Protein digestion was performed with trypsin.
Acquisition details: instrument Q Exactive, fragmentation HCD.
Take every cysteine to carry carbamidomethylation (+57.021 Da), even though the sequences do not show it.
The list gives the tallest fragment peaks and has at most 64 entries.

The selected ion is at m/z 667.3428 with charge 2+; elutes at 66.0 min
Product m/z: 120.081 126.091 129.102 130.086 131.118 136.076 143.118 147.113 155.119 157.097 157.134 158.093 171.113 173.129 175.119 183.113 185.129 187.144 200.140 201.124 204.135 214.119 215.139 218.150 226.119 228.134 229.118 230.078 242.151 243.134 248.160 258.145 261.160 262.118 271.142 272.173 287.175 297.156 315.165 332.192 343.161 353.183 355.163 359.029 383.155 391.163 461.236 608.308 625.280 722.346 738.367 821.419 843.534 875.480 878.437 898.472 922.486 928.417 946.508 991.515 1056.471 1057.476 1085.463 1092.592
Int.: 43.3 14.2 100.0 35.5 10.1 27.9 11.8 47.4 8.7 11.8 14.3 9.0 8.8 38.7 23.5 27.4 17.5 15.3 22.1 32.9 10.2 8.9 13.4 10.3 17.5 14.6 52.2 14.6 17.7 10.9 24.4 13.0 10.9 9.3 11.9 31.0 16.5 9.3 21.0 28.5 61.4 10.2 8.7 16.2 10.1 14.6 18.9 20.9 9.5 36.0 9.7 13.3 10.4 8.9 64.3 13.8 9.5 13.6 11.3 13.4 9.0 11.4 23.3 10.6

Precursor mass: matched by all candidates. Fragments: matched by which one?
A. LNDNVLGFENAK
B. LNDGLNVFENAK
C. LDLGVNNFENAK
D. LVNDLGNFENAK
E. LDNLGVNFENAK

E, sequence LDNLGVNFENAK. Ion types: b and y; matched: 8 for A, 9 for B, 7 for C, 6 for D and 11 for E.

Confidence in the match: 99%
Interpreted peaks: {"y1-H2O": 129.102, "y8": 878.437, "b3": 343.161, "b2": 229.118, "y1": 147.113, "imm(F)": 120.081, "y6": 722.346, "y1-NH3": 130.086, "a2": 201.124, "y3": 332.192, "y2-H2O": 200.140, "a3": 315.165, "y5": 608.308, "y4": 461.236, "int(NFE)": 391.163, "y9": 991.515, "y7": 821.419, "int(GVN)": 271.142, "y2": 218.150}